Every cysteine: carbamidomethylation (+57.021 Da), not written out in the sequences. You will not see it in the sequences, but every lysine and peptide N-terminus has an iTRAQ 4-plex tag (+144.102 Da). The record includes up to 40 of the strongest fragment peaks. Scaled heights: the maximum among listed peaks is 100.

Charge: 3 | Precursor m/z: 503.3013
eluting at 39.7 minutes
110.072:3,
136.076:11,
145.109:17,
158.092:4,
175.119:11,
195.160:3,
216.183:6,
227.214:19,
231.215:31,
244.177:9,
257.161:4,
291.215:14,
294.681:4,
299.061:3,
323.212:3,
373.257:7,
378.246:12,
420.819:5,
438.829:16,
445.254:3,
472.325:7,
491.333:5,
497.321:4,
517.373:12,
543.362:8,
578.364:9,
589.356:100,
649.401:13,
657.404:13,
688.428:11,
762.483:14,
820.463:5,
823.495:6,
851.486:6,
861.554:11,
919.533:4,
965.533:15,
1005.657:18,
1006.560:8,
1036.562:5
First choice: KGDVYNAVVVR - 99%
Modified residues: only the fixed ones
Precursor error: +3.9 ppm
Matched intensity: 51%
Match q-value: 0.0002
From protein: Large ribosomal subunit protein uL14 (rplN, Q5F5T7)
Precursor neutral mass: 1506.882 Da
Fragment assignments: 175.119 = y1, 373.257 = y3, 472.325 = y4, 543.362 = y5, 657.404 = y6, 820.463 = y7, 919.533 = y8, 589.356 = b3, 688.428 = b4, 851.486 = b5, 965.533 = b6, 1036.562 = b7, 158.092 = y1-NH3, 257.161 = y2-NH3, 823.495 = a5, 136.076 = Imm-Y, 145.109 = intact tag
Likely also present: VIASLSK (2+), giving 291.215 = y1, 378.246 = y2, 491.333 = y3, 578.364 = y4, 649.401 = y5, 762.483 = y6

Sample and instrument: This one is from Neisseria gonorrhoeae. Sample conditions: material: cells; medium: GC agar; time: 20 h growth; extract: whole-cell lysate, tryptic peptides; itraq channels: reference strain ATCC 49226 (114) and three cephalosporin-resistant clinical isolates (115, 116, 117). The proteins had been digested by trypsin. The instrument was Q Exactive.